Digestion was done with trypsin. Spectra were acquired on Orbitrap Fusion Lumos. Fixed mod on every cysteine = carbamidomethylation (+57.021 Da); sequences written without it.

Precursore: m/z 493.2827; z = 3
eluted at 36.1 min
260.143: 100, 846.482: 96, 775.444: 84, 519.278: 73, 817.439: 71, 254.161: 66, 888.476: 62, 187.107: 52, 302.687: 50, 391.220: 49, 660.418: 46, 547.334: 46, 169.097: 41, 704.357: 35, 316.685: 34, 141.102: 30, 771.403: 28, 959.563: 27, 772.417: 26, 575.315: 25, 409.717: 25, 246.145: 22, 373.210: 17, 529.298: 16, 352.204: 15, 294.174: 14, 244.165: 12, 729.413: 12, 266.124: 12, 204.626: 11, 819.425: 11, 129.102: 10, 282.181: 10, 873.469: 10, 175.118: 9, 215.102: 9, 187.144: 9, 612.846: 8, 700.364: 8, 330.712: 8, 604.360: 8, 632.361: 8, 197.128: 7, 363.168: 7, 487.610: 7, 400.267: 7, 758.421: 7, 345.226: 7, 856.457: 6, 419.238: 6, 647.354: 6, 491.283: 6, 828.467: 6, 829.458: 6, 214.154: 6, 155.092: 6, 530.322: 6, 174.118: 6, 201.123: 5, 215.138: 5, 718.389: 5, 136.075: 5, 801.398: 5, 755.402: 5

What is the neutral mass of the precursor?
1476.826 Da, from (m/z − 1.00728) × 3.

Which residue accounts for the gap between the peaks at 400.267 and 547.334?
Peak-to-peak difference 147.067; matches phenylalanine (F), residue mass 147.068.

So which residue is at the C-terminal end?
K (lysine).

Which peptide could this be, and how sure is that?
1) RPHQIADLFRPK (very high)

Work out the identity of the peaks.
260.14	b4++
846.48	y7+
775.44	y6+
519.28	b4+
254.16	b2+
187.11	b3-H2O++
391.22	b3+
660.42	y5+
547.33	y4+
316.69	b5++
959.56	y8+
409.72	b7++
373.21	b3-H2O+
352.20	b6++
244.17	y2+
266.12	internal-HQ
129.10	y1-H2O+
612.85	y10++
330.71	y5++
632.36	b5+
487.61	p-NH3+++
400.27	y3+
758.42	y6-NH3+
491.28	a4+
828.47	y7-H2O+
829.46	y7-NH3+
801.40	b7-NH3+

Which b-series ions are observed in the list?
b2, b3, b4, b5, b6 and b7.